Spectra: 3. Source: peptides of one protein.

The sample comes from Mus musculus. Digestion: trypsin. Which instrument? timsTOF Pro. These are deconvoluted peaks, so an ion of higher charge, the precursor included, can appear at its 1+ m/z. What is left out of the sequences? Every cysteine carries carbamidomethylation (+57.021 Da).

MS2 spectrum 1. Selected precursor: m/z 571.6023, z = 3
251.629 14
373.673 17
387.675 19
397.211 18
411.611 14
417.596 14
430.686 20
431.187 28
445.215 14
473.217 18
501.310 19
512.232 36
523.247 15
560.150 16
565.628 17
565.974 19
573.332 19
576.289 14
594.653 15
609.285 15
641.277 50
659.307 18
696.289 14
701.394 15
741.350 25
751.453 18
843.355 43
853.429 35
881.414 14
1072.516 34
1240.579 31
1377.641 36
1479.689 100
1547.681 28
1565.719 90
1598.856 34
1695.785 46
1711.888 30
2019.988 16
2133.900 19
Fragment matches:
mz,ion
397.211,y3 +YSK
512.232,y4 +D
641.277,y5 +E
853.429,y7 +LV
1240.579,y10 +YHS
1377.641,y11 +H
1565.719,y13 +ST
473.217,b4
430.686,b7(2+) +YHS
1072.516,b9 +LV
445.215,a4
Best hit: FSTHYHSLVEDYSK [0.98]

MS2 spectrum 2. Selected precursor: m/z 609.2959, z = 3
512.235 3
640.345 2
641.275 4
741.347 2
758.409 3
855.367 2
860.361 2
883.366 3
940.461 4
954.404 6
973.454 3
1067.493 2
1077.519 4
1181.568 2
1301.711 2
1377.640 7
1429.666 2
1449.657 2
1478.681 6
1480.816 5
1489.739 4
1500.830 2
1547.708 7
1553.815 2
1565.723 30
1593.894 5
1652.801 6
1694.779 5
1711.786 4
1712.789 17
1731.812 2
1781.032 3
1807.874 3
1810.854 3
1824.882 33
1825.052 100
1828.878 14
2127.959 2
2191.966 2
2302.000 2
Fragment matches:
mz,ion
512.235,y4
641.275,y5 +E
940.461,y8 +SLV
1077.519,y9 +H
1377.640,y11 +HY
1478.681,y12 +T
1565.723,y13 +S
1712.789,y14 +F
973.454,b8
1429.666,b12
1547.708,y13-H2O
1694.779,y14-H2O
Best hit: LFSTHYHSLVEDYSK [0.99]

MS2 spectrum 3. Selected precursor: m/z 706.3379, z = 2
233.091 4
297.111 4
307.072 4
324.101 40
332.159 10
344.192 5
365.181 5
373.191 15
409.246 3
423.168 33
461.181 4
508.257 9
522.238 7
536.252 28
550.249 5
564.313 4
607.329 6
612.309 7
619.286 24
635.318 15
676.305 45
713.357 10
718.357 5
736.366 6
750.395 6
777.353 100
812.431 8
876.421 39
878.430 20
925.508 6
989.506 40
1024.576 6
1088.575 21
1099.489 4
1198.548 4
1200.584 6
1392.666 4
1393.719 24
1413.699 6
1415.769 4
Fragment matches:
mz,ion
522.238,y5
619.286,y6 +P
676.305,y7 +G
777.353,y8 +T
876.421,y9 +V
989.506,y10 +L
1088.575,y11 +V
324.101,b2 +YC
423.168,b3 +V
536.252,b4 +L
635.318,b5 +V
736.366,b6 +T
344.192,y4-CH4SO
612.309,y7-CH4SO
713.357,y8-CH4SO
925.508,y10-CH4SO
1024.576,y11-CH4SO
718.357,b6-H2O
508.257,a4
607.329,a5
373.191,CVL internal
Best hit: YCVLVTGPNM(ox)GGK [0.99]

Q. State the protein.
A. DNA mismatch repair protein Msh6 (Msh6, P54276).

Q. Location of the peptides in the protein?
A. YCVLVTGPNMGGK (1126-1138), LFSTHYHSLVEDYSK (1242-1256), FSTHYHSLVEDYSK (1243-1256).

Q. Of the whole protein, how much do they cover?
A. 28 of 1358 residues; coverage 2%.